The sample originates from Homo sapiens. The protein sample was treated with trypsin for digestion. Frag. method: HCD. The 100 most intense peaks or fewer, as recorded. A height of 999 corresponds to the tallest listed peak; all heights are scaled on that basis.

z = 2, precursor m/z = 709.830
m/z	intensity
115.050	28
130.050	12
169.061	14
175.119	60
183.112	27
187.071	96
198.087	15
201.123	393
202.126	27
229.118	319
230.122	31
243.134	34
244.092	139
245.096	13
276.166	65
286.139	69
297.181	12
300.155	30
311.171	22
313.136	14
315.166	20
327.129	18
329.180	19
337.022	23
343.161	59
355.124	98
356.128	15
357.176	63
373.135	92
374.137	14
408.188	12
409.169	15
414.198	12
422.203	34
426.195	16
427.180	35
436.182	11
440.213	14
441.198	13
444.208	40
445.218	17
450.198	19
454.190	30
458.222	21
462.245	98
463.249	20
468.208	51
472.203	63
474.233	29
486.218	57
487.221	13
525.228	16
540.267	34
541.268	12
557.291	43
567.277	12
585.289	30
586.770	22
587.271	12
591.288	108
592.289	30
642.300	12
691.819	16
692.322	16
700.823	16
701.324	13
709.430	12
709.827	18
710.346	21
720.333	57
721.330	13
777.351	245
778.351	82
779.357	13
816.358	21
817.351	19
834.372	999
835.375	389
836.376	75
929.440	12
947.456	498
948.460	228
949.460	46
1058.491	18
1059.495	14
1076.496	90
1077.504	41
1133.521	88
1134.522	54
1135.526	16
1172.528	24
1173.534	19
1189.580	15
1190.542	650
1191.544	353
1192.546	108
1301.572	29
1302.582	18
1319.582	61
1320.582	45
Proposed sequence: VEGGQ[+0.9840]LGGEEWTR
Est. probability: 0.99
Molecular formula: C60H91N17O23 | Calculated monoisotopic mass: 1417.6474 Da | Share of listed intensity explained: 90% | Bond coverage: 12 of 12 | Protein match: SHC-transforming protein 1 (SHC1, P29353) | Organism: Homo sapiens | Stretches of unproven order: none
Peak identities: internal GG 115.050; internal EG-H2O 169.061; y1 175.119; internal EG 187.071; a2 201.123; a2 M+1 202.126; b2 229.118; b2 M+1 230.122; internal Q[+0.9840]L 243.134; internal EGG 244.092; internal EGG M+1 245.096; y2 276.166; b3 286.139; internal GQ[+0.9840]L 300.155; a4 315.166; b4 343.161; internal GGQ[+0.9840]L 357.176; internal EGGQ[+0.9840] 373.135; internal EGGQ[+0.9840] M+1 374.137; a5 444.208; y3-NH3 445.218; b5-H2O 454.190; y3 462.245; y3 M+1 463.249; b5 472.203; y8^2 474.233; a6 557.291; b6-H2O 567.277; b6 585.289; y11-H2O^2 586.770; y11-H2O^2 M+1 587.271; y4 591.288; y4 M+1 592.289; precursor-H2O^2 700.823; precursor-H2O^2 M+1 701.324; precursor^2 709.827; y5 720.333; y5 M+1 721.330; y6 777.351; y6 M+1 778.351; y6 M+2 779.357; y7-H2O 816.358; y7-NH3 817.351; y7 834.372; y7 M+1 835.375; y7 M+2 836.376; y8-H2O 929.440; y8 947.456; y8 M+1 948.460; y8 M+2 949.460; y9-H2O 1058.491; y9-H2O M+1 1059.495; y9 1076.496; y9 M+1 1077.504; y10 1133.521; y10 M+1 1134.522; y10 M+2 1135.526; y11-H2O 1172.528; y11-H2O M+1 1173.534; y11 1190.542; y11 M+1 1191.544; y11 M+2 1192.546; y12-H2O 1301.572; y12-H2O M+1 1302.582; y12 1319.582; y12 M+1 1320.582